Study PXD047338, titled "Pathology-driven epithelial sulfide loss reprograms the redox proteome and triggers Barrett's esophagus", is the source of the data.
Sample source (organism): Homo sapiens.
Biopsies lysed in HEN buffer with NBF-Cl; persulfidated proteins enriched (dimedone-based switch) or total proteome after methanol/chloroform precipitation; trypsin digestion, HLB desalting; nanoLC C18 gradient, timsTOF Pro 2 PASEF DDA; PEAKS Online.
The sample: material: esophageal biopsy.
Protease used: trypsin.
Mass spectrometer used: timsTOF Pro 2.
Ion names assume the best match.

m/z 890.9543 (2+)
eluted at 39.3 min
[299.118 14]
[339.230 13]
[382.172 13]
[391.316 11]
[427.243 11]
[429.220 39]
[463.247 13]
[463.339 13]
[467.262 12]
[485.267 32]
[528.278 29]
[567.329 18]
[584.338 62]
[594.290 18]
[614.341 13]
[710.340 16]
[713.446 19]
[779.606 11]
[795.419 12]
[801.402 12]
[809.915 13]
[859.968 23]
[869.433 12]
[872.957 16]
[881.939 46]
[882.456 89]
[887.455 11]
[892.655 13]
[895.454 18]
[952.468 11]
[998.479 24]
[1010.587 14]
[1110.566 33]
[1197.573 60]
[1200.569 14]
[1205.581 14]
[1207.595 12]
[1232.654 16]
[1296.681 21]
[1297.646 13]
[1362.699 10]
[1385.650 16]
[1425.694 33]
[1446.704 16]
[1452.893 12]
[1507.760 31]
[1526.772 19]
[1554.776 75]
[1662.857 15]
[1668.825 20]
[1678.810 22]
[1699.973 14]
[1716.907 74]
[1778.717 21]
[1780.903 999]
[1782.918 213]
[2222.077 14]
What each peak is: 463.247 -> y4, 895.454 -> y8, 1110.566 -> y10 +TN, 1197.573 -> y11 +S, 1425.694 -> y13 +EV, 485.267 -> b4, 584.338 -> b5 +V, 1205.581 -> b11, 1446.704 -> b13 +IQ, 467.262 -> b4-18, 869.433 -> b8-17, 594.290 -> b11-18^2, 881.939 -> prec-18^2, 882.456 -> prec-17^2, 1780.903 -> prec
First choice: LNKEVSTNTAM[+15.9949]IQTSK
Est. probability: 0.99
Elemental formula: C73H129N21O28S
Error: -5.4 ppm
Backbone bonds with an ion: 8 of 15
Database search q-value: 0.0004
Protein match: Keratin, type I cytoskeletal 13 (KRT13, P13646)
Protein positions: 303-318
Organism: Homo sapiens
Observed mass: 1779.894 Da
Cleavage: one end was not made by the enzyme
Order taken from the database: L1-K3, T7-N8, T9-M11, T14-K16